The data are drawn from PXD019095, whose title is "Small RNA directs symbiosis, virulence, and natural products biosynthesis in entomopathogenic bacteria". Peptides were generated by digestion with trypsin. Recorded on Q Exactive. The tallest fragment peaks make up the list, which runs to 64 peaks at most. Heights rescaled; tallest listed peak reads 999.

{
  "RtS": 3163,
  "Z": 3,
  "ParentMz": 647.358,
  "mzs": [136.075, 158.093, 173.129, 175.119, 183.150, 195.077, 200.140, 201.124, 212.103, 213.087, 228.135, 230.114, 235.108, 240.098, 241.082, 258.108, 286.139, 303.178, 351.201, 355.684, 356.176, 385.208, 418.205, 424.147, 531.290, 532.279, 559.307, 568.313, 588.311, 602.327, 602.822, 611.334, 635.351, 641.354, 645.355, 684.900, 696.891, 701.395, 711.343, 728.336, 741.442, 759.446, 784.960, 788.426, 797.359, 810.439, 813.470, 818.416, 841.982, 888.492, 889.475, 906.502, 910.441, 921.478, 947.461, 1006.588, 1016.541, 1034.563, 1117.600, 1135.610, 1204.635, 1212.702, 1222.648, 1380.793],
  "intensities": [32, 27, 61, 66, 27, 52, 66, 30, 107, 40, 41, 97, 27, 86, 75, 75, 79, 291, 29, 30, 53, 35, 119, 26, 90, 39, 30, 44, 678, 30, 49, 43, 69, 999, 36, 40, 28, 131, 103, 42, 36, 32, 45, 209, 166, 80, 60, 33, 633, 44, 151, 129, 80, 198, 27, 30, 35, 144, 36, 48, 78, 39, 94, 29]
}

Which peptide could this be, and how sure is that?
QEGGSIRPLLTSIGIDAGR
Est. probability: 99%

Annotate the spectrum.
y1 175.119, y3 303.178, y4 418.205, y5 531.290, y6 588.311, y7 701.395, y7(2+) 351.201, y8 788.426, y9 889.475, y12 1212.702, y13(2+) 684.900, y14(2+) 741.442, y15(2+) 784.960, y16(2+) 813.470, y17(2+) 841.982, y18(2+) 906.502, b2 258.108, y1-NH3 158.093, b2-H2O 240.098, b2-NH3 241.082, b7-NH3 711.343, b7-H2O(2+) 355.684, b7-NH3(2+) 356.176, b9-NH3 921.478, b10-NH3 1034.563, b11-NH3 1135.610, b11-NH3(2+) 568.313, b12-NH3 1222.648, b12-H2O(2+) 611.334, b16-H2O(2+) 810.439, a2 230.114, parent-H2O(3+) 641.354, int(SI-CO) 173.129, int(SI) 201.124, int(GID) 286.139

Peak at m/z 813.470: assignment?
m/z: 813.470 | Ion: y16(2+) | Description: the last 16 residues (GSIRPLLTSIGIDAGR), charge 2+

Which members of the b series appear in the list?
b2.

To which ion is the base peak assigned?
Identity of m/z 641.354: parent-H2O(3+) - the whole peptide after loss of water.

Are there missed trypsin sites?
No.